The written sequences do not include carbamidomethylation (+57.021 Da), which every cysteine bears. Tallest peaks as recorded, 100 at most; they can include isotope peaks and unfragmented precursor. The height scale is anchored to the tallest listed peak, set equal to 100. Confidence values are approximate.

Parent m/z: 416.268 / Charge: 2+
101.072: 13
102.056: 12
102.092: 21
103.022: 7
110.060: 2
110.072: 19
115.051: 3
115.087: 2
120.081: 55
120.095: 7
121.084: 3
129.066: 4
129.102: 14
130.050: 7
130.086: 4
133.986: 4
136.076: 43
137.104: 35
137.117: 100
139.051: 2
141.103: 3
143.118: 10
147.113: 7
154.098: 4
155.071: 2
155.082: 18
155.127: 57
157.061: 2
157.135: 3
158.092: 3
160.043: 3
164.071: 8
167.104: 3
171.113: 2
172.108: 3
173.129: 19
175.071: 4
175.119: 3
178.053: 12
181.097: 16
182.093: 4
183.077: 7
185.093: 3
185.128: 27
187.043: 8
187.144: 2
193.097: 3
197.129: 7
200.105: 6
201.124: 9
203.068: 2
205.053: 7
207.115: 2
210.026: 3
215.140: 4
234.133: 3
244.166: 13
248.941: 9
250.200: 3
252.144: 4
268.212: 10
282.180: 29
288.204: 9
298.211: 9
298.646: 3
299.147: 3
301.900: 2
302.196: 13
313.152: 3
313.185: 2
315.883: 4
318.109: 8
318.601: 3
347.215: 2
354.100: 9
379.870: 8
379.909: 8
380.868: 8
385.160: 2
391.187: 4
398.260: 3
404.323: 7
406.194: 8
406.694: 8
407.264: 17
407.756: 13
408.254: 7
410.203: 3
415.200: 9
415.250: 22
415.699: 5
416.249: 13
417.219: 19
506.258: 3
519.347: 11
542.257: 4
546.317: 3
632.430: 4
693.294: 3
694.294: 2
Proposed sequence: QALDK(+8)LK(+8) (99%)
Mods: a heavy SILAC label on K5 and a heavy SILAC label on K7
Monoisotopic mass: 830.5197 Da
Matched intensity: 28%
Bonds covered: 5 of 6
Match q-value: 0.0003
Precursor neutral mass: 830.521 Da
Annotation: 101.072 (a1), 137.117 (y1-H2O), 155.127 (y1), 172.108 (a2), 182.093 (b2-H2O), 183.077 (b2-NH3), 200.105 (b2), 250.200 (y2-H2O), 268.212 (y2), 313.185 (b3), 404.323 (y3), 407.264 (p-H2O^2), 407.756 (p-NH3^2), 408.254 (p-NH3^2 isotope), 410.203 (b4-H2O), 519.347 (y4), 546.317 (b5-H2O), 632.430 (y5)

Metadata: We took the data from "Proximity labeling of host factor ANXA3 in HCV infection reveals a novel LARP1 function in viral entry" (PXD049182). Experimental condition: organism: Homo sapiens; hepatitis C virus; strain: Huh7.5; material: cell lysate streptavidin pull-down; extract: biotinylated proteins, streptavidin enrichment, in-gel trypsin digest. Digestion enzyme: trypsin. Instrument used: Q Exactive. Fragmentation used: HCD.